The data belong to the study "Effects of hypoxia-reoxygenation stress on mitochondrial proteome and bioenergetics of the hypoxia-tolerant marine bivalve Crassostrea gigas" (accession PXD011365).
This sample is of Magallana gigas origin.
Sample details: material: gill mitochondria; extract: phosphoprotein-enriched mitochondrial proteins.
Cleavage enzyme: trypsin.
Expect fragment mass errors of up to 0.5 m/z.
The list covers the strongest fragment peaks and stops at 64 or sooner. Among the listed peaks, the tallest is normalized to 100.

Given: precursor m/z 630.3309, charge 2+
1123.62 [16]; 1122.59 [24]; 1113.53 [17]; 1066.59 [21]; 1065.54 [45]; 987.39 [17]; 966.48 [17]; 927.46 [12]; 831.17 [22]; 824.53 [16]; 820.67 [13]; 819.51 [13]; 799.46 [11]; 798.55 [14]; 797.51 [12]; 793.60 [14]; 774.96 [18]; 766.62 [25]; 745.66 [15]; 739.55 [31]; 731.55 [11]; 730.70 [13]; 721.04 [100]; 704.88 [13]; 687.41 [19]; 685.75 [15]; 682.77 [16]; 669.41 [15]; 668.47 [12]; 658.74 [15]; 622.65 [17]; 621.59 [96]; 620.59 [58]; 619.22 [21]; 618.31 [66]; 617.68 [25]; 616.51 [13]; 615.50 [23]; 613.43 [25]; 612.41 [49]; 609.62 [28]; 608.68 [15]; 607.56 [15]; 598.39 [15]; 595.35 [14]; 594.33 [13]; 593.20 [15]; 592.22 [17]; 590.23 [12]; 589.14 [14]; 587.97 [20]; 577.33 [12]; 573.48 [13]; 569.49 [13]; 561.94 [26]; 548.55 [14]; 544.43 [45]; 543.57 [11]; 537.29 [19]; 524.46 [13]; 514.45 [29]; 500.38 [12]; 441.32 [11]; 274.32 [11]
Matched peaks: 441.32 [y3] | 561.94 [y10²⁺] | 569.49 [y4] | 621.59 [precursor-H2O²⁺] | 739.55 [y6] | 819.51 [b8] | 966.48 [b9] | 1065.54 [y9] | 1066.59 [y9+i] | 1113.53 [b10] | 1122.59 [y10] | 1123.62 [y10+i]
Likeliest peptide: HGPTQGLQFFK (prob. 99%)
Modified residues: none; Molecular formula: C59H86N16O15; Calculated monoisotopic mass: 1258.6459 Da; Mass error: +1.1 ppm; Backbone bonds with an ion: 7 of 10; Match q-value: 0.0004; Measured neutral mass: 1258.647 Da